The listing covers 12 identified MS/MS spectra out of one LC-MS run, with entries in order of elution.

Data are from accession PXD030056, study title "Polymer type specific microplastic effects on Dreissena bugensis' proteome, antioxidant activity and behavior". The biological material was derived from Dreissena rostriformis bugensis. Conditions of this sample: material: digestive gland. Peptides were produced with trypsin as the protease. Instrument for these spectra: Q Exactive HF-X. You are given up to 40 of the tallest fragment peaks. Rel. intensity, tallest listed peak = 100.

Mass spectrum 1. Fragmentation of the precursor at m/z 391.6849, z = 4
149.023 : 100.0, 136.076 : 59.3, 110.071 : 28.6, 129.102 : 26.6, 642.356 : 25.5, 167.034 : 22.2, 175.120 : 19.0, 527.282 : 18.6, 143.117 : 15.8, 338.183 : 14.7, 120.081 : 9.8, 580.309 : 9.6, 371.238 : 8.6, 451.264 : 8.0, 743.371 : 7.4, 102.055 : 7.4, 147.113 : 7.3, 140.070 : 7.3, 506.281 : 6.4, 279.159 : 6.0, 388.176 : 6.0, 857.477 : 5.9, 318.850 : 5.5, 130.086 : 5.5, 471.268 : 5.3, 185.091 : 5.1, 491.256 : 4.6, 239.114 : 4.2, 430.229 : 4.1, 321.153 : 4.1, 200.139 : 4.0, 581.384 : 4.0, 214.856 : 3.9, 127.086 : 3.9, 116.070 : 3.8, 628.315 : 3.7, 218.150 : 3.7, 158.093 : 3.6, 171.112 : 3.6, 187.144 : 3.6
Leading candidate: ETTHSQHYELYR (90%)
PTMs: none | Neutral mass: 1562.710 Da | Order not shown by the fragments: E1-H7
Fragment assignments:
102.055	a1
110.071	immonium H
136.076	immonium Y
158.093	y1-NH3
175.120	y1
321.153	y2-NH3
338.183	y2
451.264	y3
580.309	y4
743.371	y5

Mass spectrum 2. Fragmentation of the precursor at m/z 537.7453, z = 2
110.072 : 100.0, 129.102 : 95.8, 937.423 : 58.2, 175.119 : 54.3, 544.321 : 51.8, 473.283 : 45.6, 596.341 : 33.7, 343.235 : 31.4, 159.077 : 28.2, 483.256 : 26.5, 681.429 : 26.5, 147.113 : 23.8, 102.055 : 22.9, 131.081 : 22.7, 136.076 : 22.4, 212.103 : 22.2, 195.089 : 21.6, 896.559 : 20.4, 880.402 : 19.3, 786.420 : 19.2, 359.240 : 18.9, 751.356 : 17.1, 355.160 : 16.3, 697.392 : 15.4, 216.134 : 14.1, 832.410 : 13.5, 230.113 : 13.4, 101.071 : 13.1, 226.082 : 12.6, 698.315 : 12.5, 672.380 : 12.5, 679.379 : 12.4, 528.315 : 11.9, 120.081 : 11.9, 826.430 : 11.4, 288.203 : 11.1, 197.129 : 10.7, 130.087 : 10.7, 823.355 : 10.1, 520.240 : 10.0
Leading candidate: HGESMMNLR (99%)
PTMs: none | Neutral mass: 1073.476 Da | Order not shown by the fragments: S4-N7
Fragment assignments:
102.055	immonium E
110.072	immonium H
175.119	y1
195.089	b2
288.203	y2
751.356	y6
880.402	y7
937.423	y8
Further peaks fit a co-eluting peptide: KPEGAITENQANAIR [z=3] - y3 359.240, y4 473.283, b5 483.256, y5 544.321, b6 596.341, y6 672.380, b7 697.392, y7 786.420, b8 826.430

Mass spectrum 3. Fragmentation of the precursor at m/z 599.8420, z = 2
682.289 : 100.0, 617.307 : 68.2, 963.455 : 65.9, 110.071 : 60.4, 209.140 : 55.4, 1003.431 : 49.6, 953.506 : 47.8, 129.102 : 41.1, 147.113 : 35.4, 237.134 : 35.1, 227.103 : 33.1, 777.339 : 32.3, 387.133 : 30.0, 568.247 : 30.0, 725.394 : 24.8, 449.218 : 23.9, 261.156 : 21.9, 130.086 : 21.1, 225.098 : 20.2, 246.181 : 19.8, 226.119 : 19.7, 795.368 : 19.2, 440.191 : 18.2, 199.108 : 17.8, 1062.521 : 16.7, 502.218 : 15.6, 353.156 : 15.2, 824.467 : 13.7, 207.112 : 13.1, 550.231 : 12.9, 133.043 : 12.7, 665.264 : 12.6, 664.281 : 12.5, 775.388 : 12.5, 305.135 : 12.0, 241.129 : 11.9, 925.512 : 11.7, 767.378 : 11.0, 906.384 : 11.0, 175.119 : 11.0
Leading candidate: TRPLGAEVEVK (90%)
PTMs: none | Neutral mass: 1197.669 Da | Order not shown by the fragments: T1-E7
Fragment assignments:
129.102	y1-H2O
130.086	y1-NH3
147.113	y1
241.129	b2-NH3
246.181	y2
725.394	b7
824.467	b8
925.512	a9
953.506	b9

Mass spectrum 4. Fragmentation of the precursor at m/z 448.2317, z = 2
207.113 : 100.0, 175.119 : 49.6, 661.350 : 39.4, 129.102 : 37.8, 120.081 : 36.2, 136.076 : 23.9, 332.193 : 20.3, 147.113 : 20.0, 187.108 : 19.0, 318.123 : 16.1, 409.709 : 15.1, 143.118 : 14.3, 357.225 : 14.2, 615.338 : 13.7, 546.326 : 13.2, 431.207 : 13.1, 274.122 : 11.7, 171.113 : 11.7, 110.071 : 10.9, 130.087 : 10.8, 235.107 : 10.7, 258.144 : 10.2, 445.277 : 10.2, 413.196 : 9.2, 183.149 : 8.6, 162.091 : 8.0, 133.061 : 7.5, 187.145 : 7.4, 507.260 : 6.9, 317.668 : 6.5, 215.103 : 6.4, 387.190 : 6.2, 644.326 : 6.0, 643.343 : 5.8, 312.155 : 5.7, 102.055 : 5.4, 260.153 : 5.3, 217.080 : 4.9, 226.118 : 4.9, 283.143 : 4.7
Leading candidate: SFDTLGQK (99%)
PTMs: none | Neutral mass: 894.449 Da | Order not shown by the fragments: S1-F2, G6-Q7
Fragment assignments:
120.081	immonium F
129.102	y1-H2O
130.087	y1-NH3
143.118	internal LG-CO
147.113	y1
171.113	internal LG
207.113	a2
217.080	internal DT
235.107	b2
258.144	y2-NH3
332.193	y3
387.190	internal DTLG
445.277	y4
546.326	y5
643.343	y6-H2O
644.326	y6-NH3
661.350	y6

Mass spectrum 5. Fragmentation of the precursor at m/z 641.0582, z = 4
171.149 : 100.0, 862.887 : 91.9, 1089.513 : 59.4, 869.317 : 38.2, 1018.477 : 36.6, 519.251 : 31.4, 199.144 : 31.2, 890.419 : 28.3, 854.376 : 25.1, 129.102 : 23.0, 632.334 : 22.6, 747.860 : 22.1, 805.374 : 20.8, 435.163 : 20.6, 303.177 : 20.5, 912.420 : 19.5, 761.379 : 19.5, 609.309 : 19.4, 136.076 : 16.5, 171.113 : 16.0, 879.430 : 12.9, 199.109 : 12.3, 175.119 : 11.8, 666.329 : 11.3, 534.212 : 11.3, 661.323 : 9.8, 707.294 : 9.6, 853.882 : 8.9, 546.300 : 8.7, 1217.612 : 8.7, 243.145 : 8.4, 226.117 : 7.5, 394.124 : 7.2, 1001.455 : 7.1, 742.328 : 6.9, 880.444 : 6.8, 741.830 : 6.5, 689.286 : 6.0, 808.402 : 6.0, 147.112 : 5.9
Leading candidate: FFREEVAPHSEQWEKDGQVSR (90%)
PTMs: none | Neutral mass: 2560.204 Da | Order not shown by the fragments: F2-V6, P8-K15, G17-S20
Fragment assignments:
175.119	y1
546.300	y5
661.323	y6
805.374	y20+++
808.402	b6
879.430	b7

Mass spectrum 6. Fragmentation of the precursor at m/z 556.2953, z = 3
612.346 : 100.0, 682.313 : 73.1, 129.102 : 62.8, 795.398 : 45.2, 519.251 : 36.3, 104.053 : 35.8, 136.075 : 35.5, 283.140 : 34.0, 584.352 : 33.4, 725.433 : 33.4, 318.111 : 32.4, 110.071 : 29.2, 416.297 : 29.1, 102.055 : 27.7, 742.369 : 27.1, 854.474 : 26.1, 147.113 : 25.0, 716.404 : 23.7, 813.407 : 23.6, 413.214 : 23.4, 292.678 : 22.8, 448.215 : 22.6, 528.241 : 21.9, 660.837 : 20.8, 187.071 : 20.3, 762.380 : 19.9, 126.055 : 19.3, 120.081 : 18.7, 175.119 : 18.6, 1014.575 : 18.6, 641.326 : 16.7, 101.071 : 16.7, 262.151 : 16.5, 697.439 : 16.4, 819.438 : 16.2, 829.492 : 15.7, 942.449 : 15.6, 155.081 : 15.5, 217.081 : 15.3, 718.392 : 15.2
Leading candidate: AIRDGVIEATIDHEK (99%)
PTMs: none | Neutral mass: 1665.864 Da | Order not shown by the fragments: A1-V6, H13-E14
Fragment assignments:
102.055	immonium E
110.071	immonium H
129.102	y1-H2O
147.113	y1
413.214	y3
528.241	y4
584.352	a6
612.346	b6
641.326	y5
697.439	a7
725.433	b7
742.369	y6
795.398	y7-H2O
813.407	y7
854.474	b8
942.449	y8
Further peaks fit a co-eluting peptide: DAMLYAGESR [z=2] - y1 175.119, b2 187.071, y2 262.151, b3 318.111, y4 448.215, y5 519.251, y6 682.313

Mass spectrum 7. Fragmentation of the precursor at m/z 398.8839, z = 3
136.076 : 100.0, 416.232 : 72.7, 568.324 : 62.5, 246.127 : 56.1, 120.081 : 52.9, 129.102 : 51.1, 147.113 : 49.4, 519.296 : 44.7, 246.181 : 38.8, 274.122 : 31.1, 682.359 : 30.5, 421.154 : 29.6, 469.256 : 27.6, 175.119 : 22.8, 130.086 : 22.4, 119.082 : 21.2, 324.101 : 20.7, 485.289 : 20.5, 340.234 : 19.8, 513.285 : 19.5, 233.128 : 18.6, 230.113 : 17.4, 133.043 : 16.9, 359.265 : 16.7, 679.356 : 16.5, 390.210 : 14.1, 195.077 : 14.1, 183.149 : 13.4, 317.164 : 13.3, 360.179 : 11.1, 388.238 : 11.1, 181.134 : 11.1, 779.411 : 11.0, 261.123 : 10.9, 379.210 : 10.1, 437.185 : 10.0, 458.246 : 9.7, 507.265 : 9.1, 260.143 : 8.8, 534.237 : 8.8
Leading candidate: KMGVPYC[+57.0215]IVK (99%)
PTMs: carbamidomethylation on C7 | Neutral mass: 1193.630 Da | Order not shown by the fragments: K1-M2
Fragment assignments:
129.102	y1-H2O
130.086	y1-NH3
133.043	immonium C(cam)
136.076	immonium Y
147.113	y1
233.128	internal PY-CO
246.127	internal C[+57.0215]I-CO
246.181	y2
260.143	b2
261.123	internal PY
274.122	internal C[+57.0215]I
317.164	b3
324.101	internal YC[+57.0215]
359.265	y3
388.238	a4
390.210	y6++
416.232	b4
421.154	internal PYC[+57.0215]
437.185	internal YC[+57.0215]I
485.289	a5
513.285	b5
519.296	y4
534.237	internal PYC[+57.0215]I
682.359	y5
779.411	y6

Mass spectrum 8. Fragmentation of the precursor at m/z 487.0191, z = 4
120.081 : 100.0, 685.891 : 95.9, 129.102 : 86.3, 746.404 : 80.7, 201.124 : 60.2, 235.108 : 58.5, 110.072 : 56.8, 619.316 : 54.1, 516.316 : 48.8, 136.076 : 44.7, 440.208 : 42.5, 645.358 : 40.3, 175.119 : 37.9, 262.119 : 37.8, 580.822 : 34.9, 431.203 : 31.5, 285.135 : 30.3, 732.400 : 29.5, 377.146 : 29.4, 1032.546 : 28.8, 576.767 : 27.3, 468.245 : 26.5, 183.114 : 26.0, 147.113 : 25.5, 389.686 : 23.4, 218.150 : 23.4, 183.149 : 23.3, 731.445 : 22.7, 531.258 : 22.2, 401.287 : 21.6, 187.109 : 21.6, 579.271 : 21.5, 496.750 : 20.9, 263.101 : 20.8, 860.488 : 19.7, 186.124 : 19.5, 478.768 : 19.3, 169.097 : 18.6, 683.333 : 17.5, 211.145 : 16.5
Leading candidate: VDFNVPLKGDKITNTQR (90%)
PTMs: none | Neutral mass: 1944.047 Da | Order not shown by the fragments: V1-V5, P6-L7, G9-D10, T13-Q16
Fragment assignments:
120.081	immonium F
175.119	y1
187.109	a2
377.146	internal DFN
580.822	y10++
619.316	y5
685.891	y12++
732.400	y6
860.488	y7
1032.546	y9

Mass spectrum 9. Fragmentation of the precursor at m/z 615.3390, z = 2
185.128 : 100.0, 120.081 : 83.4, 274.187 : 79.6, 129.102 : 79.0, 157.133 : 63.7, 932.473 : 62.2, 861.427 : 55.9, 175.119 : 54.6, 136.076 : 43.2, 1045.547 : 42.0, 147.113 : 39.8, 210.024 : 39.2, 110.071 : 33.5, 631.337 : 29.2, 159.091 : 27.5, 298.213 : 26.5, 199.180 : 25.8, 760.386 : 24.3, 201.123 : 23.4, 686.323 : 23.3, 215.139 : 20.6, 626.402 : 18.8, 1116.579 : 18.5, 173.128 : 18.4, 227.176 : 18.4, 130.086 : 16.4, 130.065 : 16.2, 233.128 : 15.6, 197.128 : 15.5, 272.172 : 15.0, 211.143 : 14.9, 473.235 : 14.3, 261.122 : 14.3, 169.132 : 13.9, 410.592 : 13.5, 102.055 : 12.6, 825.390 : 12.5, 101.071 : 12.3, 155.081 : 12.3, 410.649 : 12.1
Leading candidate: IALATELEDVR (99%)
PTMs: none | Neutral mass: 1228.663 Da | Order not shown by the fragments: L7-D9
Fragment assignments:
102.055	immonium E
157.133	a2
175.119	y1
185.128	b2
274.187	y2
298.213	b3
631.337	y5
760.386	y6
861.427	y7
932.473	y8
1045.547	y9
1116.579	y10

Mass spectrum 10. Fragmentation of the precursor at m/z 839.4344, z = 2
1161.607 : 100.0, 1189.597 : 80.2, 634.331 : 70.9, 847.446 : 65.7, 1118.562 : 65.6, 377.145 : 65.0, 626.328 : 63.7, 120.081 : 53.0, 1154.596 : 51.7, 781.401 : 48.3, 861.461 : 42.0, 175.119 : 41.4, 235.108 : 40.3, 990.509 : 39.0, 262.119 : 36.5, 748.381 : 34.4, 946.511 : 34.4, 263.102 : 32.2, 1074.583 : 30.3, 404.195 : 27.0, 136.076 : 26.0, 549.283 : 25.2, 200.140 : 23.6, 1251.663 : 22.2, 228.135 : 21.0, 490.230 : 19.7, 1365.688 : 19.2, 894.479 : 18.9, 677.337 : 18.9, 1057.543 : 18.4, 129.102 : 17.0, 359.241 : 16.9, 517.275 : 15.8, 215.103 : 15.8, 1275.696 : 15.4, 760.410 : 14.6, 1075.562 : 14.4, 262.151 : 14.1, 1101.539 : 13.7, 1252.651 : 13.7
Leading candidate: AAFNISQVVAQGMVSR (90%)
PTMs: none | Neutral mass: 1676.854 Da | Order not shown by the fragments: A1-N4, G12-V14
Fragment assignments:
120.081	immonium F
175.119	y1
262.151	y2
404.195	b4
517.275	b5
549.283	y5
677.337	y6
748.381	y7
847.446	y8
946.511	y9
1057.543	y10-NH3
1074.583	y10
1161.607	y11
Further peaks fit a co-eluting peptide: DFNLAQETC[+57.0215]QLAIR [z=2] - b2 263.102, y3 359.241, b3 377.145, b4 490.230, y6 760.410, y7 861.461, y8 990.509, y9 1118.562, y10 1189.597

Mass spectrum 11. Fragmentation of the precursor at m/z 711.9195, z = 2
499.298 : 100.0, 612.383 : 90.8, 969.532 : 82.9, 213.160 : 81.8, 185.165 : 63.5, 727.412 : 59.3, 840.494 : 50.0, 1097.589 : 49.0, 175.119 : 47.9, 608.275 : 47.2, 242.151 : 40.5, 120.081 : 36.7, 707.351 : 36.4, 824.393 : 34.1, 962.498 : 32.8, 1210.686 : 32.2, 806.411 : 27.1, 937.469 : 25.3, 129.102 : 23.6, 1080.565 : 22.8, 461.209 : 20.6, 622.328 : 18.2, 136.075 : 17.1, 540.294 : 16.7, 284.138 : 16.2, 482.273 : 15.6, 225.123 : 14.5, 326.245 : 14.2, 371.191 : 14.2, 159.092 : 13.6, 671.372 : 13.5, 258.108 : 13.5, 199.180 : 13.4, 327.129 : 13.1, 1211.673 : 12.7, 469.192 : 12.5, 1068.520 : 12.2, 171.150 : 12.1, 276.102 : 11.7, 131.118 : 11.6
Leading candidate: VLLQELDIPNLR (99%)
PTMs: none | Neutral mass: 1421.824 Da | Order not shown by the fragments: V1-L2, P9-L11
Fragment assignments:
175.119	y1
185.165	a2
213.160	b2
242.151	internal LQ
258.108	internal QE
326.245	b3
371.191	internal LQE
482.273	y4-NH3
499.298	y4
540.294	y9-H2O++
612.383	y5
727.412	y6
840.494	y7
969.532	y8
1080.565	y9-NH3
1097.589	y9
1210.686	y10
Further peaks fit a co-eluting peptide: SKEVQVIPWMLSDSNFVR [z=3] - y5 622.328, b6 671.372, y7 824.393, y8 937.469, y9 1068.520

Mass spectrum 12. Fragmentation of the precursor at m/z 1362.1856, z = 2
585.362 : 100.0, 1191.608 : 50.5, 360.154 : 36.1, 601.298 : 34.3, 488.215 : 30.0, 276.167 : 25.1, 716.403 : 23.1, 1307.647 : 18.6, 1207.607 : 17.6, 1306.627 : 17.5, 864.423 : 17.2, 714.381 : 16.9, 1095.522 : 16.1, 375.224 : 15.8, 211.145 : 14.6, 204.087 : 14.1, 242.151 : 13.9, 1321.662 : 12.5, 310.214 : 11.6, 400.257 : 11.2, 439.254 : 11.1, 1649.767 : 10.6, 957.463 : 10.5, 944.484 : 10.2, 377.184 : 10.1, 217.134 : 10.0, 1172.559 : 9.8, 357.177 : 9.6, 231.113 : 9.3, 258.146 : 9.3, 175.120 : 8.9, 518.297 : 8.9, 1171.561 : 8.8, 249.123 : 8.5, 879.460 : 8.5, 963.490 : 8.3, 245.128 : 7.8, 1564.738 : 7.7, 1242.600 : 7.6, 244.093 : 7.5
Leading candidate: FTIPFDQLLNEVDPNTYMPLVEK (90%)
PTMs: none | Neutral mass: 2722.357 Da | Order not shown by the fragments: F1-T2, I3-V12, P14-T16, P19-L20, V21-K23
Fragment assignments:
231.113	b2-H2O
249.123	b2
258.146	y2-H2O
310.214	internal PLV
357.177	internal DQL
360.154	internal PFD
375.224	y3
439.254	internal PLVE
488.215	internal PFDQ
585.362	y5
601.298	internal PFDQL
714.381	internal PFDQLL
716.403	y6
879.460	y7
944.484	b8-H2O
963.490	y8-NH3
1191.608	y10
1306.627	y11